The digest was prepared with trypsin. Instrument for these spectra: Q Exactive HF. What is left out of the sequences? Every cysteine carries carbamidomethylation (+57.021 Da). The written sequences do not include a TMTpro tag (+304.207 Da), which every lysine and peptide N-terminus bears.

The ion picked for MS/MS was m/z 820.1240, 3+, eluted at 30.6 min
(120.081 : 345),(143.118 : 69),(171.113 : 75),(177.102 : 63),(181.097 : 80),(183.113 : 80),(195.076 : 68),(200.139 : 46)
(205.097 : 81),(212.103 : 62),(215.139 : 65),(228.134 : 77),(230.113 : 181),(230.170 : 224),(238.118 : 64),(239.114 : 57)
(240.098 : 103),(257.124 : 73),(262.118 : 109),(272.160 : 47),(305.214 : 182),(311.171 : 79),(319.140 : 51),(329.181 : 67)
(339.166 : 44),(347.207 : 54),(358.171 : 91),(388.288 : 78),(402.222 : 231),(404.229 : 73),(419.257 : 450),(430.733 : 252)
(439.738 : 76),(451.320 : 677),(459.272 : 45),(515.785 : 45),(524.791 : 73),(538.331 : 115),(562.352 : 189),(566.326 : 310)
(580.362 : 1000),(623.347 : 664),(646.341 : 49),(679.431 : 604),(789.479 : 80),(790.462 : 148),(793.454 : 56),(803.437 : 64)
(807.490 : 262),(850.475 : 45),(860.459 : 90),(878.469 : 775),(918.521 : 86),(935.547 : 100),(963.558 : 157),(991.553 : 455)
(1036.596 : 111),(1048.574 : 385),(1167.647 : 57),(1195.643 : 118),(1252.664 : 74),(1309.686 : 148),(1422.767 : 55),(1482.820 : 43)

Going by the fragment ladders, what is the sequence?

Charge 3+ and m/z 820.1240 put the neutral mass of the precursor at 2457.350 Da.

y-ion series, C-terminus onward, starting at 19.018 (water plus a proton):
y1 451.320: +432.302 = K(+304.21)
y2 580.362: +129.042 = E
y3 679.431: +99.069 = V
y4 807.490: +128.059 = Q
y5 935.547: +128.057 = Q
y6 1036.596: +101.049 = T
What is left from the last y ion to MH+: 1421.76 = an unassigned stretch

Reading the b ions from the N-terminus, with a proton (1.007) as the start:
b1 419.257: +418.250 = N with the terminal +304.21
b2 566.326: +147.069 = F
b3 623.347: +57.021 = G
b? 878.469: +255.122 = an unassigned stretch
b? 991.553: +113.084 = L/I
b? 1048.574: +57.021 = G
b? 1195.643: +147.069 = F
b? 1252.664: +57.021 = G
b? 1309.686: +57.022 = G
b? 1422.767: +113.081 = L/I

Combined: NFG<255.122>LGFGGLTQQVEK. These steps give only the mass of each gap. L is written for L/I.

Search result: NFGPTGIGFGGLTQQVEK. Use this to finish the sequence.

255.122 = PTG (calculated 255.122)
Peptide mass: 2457.351 Da (calculated).

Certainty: very strong, 99%
Peak annotations: y1 (451.32), y2 (580.36), y3 (679.43), y4 (807.49), y5 (935.55), y6 (1036.60), y15²⁺ (918.52), b1 (419.26), b2 (566.33), b3 (623.35), b6 (878.47), b7 (991.55), b8 (1048.57), b9 (1195.64), b10 (1252.66), b11 (1309.69), b12 (1422.77), y2-H2O (562.35), y4-H2O (789.48), y4-NH3 (790.46), y5-H2O²⁺ (459.27), b5-H2O (803.44), b6-H2O (860.46), a2 (538.33), a6 (850.48), a7 (963.56), a9 (1167.65), int(GI-CO) (143.12), int(GI) (171.11), int(FG-CO) (177.10), int(QV-CO) (200.14), int(FG) (205.10), int(TQ-H2O) (212.10), int(LT) (215.14), int(QV) (228.13), int(TQ) (230.11), int(QQ) (257.12), int(GFG) (262.12), int(TGI) (272.16), int(GFGG) (319.14), int(TGIG) (329.18), int(TQQ) (358.17), immonium F (120.08), tag ion (305.21)